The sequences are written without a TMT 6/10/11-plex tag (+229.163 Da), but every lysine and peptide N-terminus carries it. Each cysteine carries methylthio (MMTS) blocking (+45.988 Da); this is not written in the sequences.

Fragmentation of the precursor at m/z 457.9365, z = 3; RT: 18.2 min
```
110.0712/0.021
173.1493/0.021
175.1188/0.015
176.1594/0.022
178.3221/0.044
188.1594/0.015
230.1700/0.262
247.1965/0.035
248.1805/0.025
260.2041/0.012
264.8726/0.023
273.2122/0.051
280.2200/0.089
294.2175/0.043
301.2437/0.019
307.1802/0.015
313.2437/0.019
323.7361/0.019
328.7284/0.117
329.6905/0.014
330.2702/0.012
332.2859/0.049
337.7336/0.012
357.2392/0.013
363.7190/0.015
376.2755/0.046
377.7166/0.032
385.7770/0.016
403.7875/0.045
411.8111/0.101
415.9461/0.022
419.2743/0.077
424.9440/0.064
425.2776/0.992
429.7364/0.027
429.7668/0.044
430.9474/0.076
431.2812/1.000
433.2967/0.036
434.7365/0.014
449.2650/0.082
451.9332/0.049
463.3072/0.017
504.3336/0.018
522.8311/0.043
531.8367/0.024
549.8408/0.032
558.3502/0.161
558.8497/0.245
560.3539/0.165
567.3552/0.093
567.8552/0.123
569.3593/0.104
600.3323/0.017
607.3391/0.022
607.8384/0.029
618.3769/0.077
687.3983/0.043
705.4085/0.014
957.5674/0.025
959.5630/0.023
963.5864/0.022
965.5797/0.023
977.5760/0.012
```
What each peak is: 376.2755: y1+; 433.2967: y2+; 504.3336: y3+; 618.3769: y5+; 294.2175: b1++; 377.7166: b2++; 434.7365: b4++; 687.3983: y6-H3PO4+; 328.7284: b2-H3PO4++; 357.2392: b3-H3PO4++; 425.2776: p-H3PO4+++; 451.9332: p-H2O+++; 230.1700: whole tag
Interpretation: KS[Phospho]GGAGK 99%
Mods: phosphorylation on S2
Formula: C48[13C]12H106N12[15N]3O18P
Calculated mass: 1370.7892 Da
Cleavages seen: 5 of 6
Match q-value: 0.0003
From protein: Elongation factor 1-alpha 2 (Eef1a2, P62631)
Position in protein: 444-450
Taxon: Mus musculus
Precursor neutral mass: 1370.788 Da
Order taken from the database: none

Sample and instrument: Taxon: Mus musculus. Sample details: strain: C57BL/6J; material: quadriceps muscle; extract: TiO2 phosphopeptide enrichment (acetyl-lysine flow-through); sex: female; mixed groups: young, aged, aged + Corylin, pooled reference. The protein sample was treated with trypsin for digestion. The instrument in this experiment was Orbitrap Fusion Lumos.